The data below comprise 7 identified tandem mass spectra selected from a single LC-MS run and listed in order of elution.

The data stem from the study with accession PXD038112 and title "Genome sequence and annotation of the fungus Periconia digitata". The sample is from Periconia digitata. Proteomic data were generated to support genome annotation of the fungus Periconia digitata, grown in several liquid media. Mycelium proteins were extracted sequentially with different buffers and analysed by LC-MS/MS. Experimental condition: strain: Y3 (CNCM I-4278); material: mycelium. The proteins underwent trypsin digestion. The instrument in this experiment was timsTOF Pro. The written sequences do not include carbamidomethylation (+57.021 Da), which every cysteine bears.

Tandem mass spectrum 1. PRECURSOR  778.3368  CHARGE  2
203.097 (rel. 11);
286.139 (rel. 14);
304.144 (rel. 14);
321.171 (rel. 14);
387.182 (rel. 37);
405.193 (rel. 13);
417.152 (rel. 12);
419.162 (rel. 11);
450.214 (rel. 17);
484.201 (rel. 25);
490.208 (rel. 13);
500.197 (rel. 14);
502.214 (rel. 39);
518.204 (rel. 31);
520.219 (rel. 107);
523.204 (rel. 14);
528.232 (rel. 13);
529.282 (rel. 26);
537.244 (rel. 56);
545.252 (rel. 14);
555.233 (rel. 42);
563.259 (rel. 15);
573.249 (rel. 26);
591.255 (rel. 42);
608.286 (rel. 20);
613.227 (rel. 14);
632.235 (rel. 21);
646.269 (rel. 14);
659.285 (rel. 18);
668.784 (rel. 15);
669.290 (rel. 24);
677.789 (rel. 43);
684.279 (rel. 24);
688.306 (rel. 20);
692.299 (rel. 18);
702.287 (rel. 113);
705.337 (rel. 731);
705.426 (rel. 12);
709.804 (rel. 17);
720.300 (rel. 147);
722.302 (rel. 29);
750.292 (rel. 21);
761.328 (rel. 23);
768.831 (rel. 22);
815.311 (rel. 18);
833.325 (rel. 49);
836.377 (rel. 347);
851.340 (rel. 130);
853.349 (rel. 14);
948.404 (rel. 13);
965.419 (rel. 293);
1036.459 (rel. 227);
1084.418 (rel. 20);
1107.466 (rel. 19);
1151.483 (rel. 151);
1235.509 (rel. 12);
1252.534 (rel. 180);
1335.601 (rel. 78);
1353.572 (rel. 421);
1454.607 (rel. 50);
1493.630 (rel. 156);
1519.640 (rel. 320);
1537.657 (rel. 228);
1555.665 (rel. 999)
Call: TTTTDAEMPASESSK
Estimated confidence: near certain, 99%
Next best: -
Theoretical neutral mass: 1554.6719 Da
Intensity explained: 76%
Bonds covered: 12 of 14
Source protein: LsmAD domain-containing protein (PDIGIT_LOCUS11403, A0A9W4ULP9)
Location: 408-422
Explained peaks: 286.139 (b3-H2O), 304.144 (b3), 321.171 (y3), 387.182 (b4-H2O), 405.193 (b4), 450.214 (y4), 502.214 (b5-H2O), 520.219 (b5), 537.244 (y5), 573.249 (b6-H2O), 591.255 (b6), 608.286 (y6), 668.784 (y13-NH3++), 669.290 (y13-NH3++ isotope), 688.306 (y7-NH3), 702.287 (b7-H2O), 705.337 (y7), 720.300 (b7), 833.325 (b8-H2O), 836.377 (y8), 851.340 (b8), 948.404 (b9), 965.419 (y9), 1036.459 (y10), 1151.483 (y11), 1235.509 (b12), 1252.534 (y12), 1353.572 (y13), 1454.607 (y14), 1555.665 (precursor)

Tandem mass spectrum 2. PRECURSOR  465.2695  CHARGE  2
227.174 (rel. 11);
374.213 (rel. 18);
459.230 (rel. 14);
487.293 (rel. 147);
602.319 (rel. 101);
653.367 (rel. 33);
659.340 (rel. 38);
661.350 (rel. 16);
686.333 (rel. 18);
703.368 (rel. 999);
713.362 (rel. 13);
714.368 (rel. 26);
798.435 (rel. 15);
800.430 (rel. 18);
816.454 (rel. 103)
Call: LITDLQAR
Estimated confidence: near certain, 99%
Next best: -
Theoretical neutral mass: 928.5342 Da
Intensity explained: 90%
Bonds covered: 5 of 7
Source protein: Uncharacterized protein (PDIGIT_LOCUS4824, A0A9W4XNP3)
Explained peaks: 227.174 (b2), 374.213 (y3), 487.293 (y4), 602.319 (y5), 686.333 (y6-NH3), 703.368 (y6), 798.435 (y7-H2O), 816.454 (y7)

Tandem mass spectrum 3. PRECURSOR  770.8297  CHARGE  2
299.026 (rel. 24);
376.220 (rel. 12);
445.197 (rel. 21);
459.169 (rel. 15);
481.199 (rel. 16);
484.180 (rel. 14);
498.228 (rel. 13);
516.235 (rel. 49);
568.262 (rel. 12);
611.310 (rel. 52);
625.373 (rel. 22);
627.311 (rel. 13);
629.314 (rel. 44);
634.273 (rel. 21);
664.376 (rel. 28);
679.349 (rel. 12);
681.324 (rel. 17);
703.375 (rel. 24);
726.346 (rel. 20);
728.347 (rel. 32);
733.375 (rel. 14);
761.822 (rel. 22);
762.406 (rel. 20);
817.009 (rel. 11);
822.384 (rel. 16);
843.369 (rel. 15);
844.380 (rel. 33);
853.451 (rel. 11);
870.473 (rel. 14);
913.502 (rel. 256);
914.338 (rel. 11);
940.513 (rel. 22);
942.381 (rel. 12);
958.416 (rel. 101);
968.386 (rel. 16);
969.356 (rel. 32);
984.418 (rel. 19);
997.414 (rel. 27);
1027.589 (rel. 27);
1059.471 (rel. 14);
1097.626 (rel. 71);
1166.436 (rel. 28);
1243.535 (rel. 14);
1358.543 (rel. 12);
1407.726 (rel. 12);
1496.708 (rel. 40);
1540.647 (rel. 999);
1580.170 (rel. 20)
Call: [Gln->pyro-Glu]-QWGEVDDTHDVEK
Estimated confidence: very likely, 90%
Next best: -
Theoretical neutral mass: 1539.6478 Da
Intensity explained: 53%
Bonds covered: 7 of 12
Source protein: ATP synthase mitochondrial F1 complex assembly factor 2 (PDIGIT_LOCUS9737, A0A9W4XM33)
Location: 338-350
Explained peaks: 484.180 (b4), 627.311 (y5), 728.347 (y6), 761.822 (precursor-H2O++), 843.369 (y7), 914.338 (b8), 958.416 (y8), 1166.436 (b10), 1243.535 (y11), 1540.647 (precursor)

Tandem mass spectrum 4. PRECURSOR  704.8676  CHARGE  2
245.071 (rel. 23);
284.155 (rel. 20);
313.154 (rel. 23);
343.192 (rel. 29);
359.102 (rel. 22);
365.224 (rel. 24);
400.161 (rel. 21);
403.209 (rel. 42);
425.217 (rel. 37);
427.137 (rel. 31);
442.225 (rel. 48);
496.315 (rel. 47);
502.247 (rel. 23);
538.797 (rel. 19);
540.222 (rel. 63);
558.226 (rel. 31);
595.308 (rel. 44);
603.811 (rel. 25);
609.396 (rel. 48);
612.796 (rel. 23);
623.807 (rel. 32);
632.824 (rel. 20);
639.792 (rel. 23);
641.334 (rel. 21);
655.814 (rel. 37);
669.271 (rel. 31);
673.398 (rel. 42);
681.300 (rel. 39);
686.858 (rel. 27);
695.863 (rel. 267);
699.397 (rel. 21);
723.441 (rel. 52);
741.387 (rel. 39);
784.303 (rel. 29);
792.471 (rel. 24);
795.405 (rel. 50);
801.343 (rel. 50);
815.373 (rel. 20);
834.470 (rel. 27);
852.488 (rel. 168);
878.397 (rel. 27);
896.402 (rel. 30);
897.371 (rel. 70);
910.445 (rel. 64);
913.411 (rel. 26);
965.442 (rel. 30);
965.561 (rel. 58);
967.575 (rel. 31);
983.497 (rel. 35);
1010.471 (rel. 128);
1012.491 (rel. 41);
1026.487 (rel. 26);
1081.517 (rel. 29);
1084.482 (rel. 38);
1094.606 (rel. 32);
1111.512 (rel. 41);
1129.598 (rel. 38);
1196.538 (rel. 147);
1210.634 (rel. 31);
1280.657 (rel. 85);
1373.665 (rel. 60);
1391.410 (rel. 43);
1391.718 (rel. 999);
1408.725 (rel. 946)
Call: QADEIENILVHK
Estimated confidence: very likely, 90%
Next best: -
Theoretical neutral mass: 1407.7358 Da
Intensity explained: 41%
Bonds covered: 8 of 11
Source protein: Actin-related protein 2/3 complex subunit 4 (PDIGIT_LOCUS12294, A0A9W4UQ91)
Location: 78-89
Explained peaks: 365.224 (y3-H2O), 427.137 (b4-NH3), 496.315 (y4), 538.797 (y9-H2O++), 540.222 (b5-NH3), 609.396 (y5), 669.271 (b6-NH3), 695.863 (precursor-H2O++), 723.441 (y6), 834.470 (y7-H2O), 852.488 (y7), 913.411 (b8), 965.561 (y8), 1026.487 (b9), 1094.606 (y9), 1280.657 (y11), 1408.725 (precursor)

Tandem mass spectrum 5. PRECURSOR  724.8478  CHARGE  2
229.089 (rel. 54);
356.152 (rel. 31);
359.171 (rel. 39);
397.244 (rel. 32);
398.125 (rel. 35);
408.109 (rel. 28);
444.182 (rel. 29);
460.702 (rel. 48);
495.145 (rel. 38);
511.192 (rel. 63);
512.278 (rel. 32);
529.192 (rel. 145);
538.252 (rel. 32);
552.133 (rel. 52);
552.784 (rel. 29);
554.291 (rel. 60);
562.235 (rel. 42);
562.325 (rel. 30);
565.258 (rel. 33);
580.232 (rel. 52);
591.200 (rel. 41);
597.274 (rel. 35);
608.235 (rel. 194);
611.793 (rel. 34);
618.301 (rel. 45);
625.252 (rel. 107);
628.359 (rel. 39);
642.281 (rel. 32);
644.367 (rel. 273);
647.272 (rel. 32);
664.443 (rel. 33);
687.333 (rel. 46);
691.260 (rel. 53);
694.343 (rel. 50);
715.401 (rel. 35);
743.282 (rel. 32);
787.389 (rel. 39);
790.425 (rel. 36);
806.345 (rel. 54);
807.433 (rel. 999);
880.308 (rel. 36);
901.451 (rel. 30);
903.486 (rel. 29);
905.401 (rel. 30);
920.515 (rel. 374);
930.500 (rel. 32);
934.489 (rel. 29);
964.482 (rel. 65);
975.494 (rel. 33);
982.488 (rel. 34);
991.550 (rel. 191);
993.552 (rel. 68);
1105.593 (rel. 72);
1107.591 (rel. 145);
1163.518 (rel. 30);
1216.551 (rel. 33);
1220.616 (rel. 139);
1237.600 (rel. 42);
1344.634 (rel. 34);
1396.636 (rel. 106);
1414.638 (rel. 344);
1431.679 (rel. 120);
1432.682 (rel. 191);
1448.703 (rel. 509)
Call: NNNDALYQDLIR
Estimated confidence: very likely, 90%
Next best: -
Theoretical neutral mass: 1447.7056 Da
Intensity explained: 50%
Bonds covered: 5 of 11
Source protein: CCR4-NOT transcription complex subunit 4 (PDIGIT_LOCUS3407, A0A9W4U5U1)
Location: 694-705
Explained peaks: 229.089 (b2), 511.192 (b5-H2O), 529.192 (b5), 625.252 (b6-NH3), 642.281 (b6), 644.367 (y5), 807.433 (y6), 903.486 (y7-NH3), 920.515 (y7), 991.550 (y8), 1220.616 (y10), 1448.703 (precursor)

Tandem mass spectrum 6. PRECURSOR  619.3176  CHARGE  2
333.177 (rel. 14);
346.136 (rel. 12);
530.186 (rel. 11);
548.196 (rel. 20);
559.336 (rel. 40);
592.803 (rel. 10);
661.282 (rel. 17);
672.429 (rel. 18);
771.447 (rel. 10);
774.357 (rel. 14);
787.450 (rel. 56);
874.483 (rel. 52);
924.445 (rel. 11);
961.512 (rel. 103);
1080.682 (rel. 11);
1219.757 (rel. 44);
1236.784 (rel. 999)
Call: EFSSDLLIDAK
Estimated confidence: near certain, 99%
Next best: -
Theoretical neutral mass: 1236.6238 Da
Intensity explained: 24%
Bonds covered: 6 of 10
Source protein: holo-[acyl-carrier-protein] synthase (PDIGIT_LOCUS14328, A0A9W4XUI1)
Location: 218-228
Explained peaks: 333.177 (y3), 346.136 (b3-H2O), 548.196 (b5-H2O), 559.336 (y5), 661.282 (b6-H2O), 672.429 (y6), 774.357 (b7-H2O), 787.450 (y7), 874.483 (y8), 961.512 (y9)

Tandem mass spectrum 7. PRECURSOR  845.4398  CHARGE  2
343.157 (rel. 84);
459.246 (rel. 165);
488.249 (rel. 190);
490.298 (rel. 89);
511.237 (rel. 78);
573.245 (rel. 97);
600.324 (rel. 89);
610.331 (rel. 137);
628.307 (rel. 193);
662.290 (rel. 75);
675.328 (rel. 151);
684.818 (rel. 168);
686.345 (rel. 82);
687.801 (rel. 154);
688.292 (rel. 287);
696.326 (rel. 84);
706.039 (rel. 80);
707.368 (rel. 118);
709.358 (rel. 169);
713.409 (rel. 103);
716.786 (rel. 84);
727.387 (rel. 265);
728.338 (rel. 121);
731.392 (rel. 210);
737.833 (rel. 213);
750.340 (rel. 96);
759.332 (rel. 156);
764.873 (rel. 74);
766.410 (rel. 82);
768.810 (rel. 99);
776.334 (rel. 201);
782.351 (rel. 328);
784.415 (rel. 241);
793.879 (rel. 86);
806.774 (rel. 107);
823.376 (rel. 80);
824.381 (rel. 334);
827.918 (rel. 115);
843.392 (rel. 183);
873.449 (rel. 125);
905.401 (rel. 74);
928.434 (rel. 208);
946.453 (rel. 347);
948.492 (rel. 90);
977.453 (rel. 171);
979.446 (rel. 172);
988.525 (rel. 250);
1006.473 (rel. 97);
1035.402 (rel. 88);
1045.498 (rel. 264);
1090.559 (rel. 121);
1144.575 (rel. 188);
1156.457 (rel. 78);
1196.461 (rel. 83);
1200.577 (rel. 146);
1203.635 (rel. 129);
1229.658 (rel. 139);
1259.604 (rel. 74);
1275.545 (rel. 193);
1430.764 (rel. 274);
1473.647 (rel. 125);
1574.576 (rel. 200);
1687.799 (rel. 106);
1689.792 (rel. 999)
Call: GTTQVLLDMGLVDEAK
Estimated confidence: very likely, 90%
Next best: -
Theoretical neutral mass: 1688.8655 Da
Intensity explained: 12%
Bonds covered: 6 of 15
Source protein: Amine oxidase domain-containing protein (PDIGIT_LOCUS4930, A0A9W4XT58)
Location: 648-663
Explained peaks: 600.324 (b6), 707.368 (y13-NH3++), 713.409 (b7), 731.392 (y7), 766.410 (y14++), 977.453 (y9), 1090.559 (y10), 1203.635 (y11), 1430.764 (y13)